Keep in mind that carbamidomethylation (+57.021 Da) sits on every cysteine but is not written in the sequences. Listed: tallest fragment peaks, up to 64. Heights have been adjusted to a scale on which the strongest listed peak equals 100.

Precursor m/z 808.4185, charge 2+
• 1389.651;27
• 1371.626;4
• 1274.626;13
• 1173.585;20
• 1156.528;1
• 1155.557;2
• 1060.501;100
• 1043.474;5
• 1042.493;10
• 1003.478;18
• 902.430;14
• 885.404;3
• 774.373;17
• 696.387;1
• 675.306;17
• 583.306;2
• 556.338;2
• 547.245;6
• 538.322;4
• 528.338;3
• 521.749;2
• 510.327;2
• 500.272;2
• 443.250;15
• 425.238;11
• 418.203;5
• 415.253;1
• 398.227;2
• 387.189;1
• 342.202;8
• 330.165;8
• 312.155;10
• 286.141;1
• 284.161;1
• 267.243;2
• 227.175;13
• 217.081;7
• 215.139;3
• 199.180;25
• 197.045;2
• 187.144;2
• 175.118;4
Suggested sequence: LIDTLGTQVQENER, confident, 99%
Elemental formula: C67H114N20O26
Backbone bonds with an ion: 11 of 13
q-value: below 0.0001
Protein's organism: Sordaria macrospora
Measured neutral mass: 1614.822 Da
Annotated peaks:
175.12,y1
187.14,int. TL-CO
199.18,a2
215.14,int. TL
217.08,int. DT
227.18,b2
312.16,int. IDT-H2O
330.17,int. IDT
342.20,b3
387.19,int. DTLG
415.25,a4
418.20,y3
425.24,b4-H2O
443.25,b4
521.75,y9-H2O 2+
528.34,a5
538.32,b5-H2O
547.25,y4
556.34,b5
675.31,y5
696.39,b7-H2O
774.37,y6
885.40,y7-NH3
902.43,y7
1003.48,y8
1042.49,y9-H2O
1043.47,y9-NH3
1060.50,y9
1173.59,y10
1274.63,y11
1389.65,y12

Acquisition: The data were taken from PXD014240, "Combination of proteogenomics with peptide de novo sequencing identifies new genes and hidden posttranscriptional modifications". Source species: Sordaria macrospora. Sample details: strain: R19027 (wild type); genotype: wild type; genome: PRJNA391581; material: mycelium; time: 7 days; medium: BMM liquid medium; method: trypsin digestion, pH 8. Digestion enzyme: trypsin.